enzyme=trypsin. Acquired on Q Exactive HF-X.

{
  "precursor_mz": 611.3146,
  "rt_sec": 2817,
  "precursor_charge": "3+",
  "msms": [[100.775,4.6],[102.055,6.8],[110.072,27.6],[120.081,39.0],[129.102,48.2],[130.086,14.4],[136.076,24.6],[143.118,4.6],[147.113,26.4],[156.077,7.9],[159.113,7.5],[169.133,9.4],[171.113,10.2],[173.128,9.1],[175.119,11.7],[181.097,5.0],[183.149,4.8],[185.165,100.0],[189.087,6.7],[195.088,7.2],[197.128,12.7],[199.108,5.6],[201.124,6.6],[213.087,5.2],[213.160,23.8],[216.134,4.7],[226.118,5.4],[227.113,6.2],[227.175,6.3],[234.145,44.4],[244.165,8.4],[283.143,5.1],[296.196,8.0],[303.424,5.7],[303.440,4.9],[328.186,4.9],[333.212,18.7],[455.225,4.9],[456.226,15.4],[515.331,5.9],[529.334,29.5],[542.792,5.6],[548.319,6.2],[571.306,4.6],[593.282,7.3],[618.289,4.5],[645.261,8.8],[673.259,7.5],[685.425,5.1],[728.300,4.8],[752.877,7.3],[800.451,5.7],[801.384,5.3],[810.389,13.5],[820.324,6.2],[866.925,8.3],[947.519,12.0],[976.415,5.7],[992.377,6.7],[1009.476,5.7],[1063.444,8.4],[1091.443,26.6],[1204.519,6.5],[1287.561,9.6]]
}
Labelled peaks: imm(H) 110.072 | imm(F) 120.081 | y1-H2O 129.102 | y1-NH3 130.086 | y1 147.113 | internal VP-CO 169.133 | a2 185.165 | internal GH 195.088 | internal VP 197.128 | b2 213.160 | y2-H2O 216.134 | y2 234.145 | internal VPV 296.196 | b3 328.186 | y3 333.212 | y5 529.334 | y10++ 542.792 | y11++ 571.306 | y7 685.425 | y14++ 752.877 | y8 800.451 | y15-H2O++ 801.384 | y15++ 810.389 | y16++ 866.925 | y9 947.519 | b11 1204.519
Suggested sequence: VLDTFDGHFDGVPVVSK
Certainty: 0.99
Formula: C84H126N20O26
Monoisotopic mass: 1830.9152 Da
Mass error: +3.7 ppm
Explained intensity: 62%
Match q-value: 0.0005